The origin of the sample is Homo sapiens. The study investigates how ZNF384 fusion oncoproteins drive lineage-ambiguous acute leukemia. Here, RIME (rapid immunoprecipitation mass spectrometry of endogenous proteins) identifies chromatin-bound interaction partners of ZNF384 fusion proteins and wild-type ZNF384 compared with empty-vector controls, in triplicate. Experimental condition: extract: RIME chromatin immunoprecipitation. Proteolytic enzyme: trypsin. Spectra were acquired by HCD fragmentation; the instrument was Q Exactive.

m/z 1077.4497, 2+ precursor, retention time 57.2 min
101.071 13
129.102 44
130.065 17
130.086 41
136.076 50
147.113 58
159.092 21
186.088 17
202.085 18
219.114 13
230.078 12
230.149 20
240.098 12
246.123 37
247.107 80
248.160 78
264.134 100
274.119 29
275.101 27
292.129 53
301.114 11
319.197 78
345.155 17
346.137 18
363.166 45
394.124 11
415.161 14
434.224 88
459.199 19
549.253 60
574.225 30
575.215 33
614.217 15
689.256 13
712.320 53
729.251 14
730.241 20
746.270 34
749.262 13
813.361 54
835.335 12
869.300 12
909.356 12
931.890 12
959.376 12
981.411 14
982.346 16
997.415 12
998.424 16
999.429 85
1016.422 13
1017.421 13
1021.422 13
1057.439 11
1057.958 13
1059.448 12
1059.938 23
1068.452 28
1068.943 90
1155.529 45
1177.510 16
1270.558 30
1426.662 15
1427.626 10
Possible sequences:
#1 QYANDNGVDGVWTYDDATK with a sodium ion in place of a proton (+21.982 Da) (unlocalised) | probable, 90%
Species: Streptococcus sp. | Observed mass: 2152.885 Da
Fragment matches: 101.071 -> a1, 129.102 -> y1-H2O, 130.086 -> y1-NH3, 136.076 -> imm Y, 147.113 -> y1, 159.092 -> imm W, 186.088 -> int. AN, 230.149 -> y2-H2O, 248.160 -> y2, 264.134 -> a2, 274.119 -> b2-H2O, 275.101 -> b2-NH3, 292.129 -> b2, 319.197 -> y3, 345.155 -> b3-H2O, 346.137 -> b3-NH3, 363.166 -> b3, 394.124 -> int. YDD, 434.224 -> y4, 459.199 -> b4-H2O, 549.253 -> y5, 614.217 -> b5, 712.320 -> y6, 813.361 -> y7, 931.890 -> y17(2+), 982.346 -> b9-NH3, 1068.452 -> parent-H2O(2+), 1068.943 -> parent-NH3(2+), 1155.529 -> y10, 1270.558 -> y11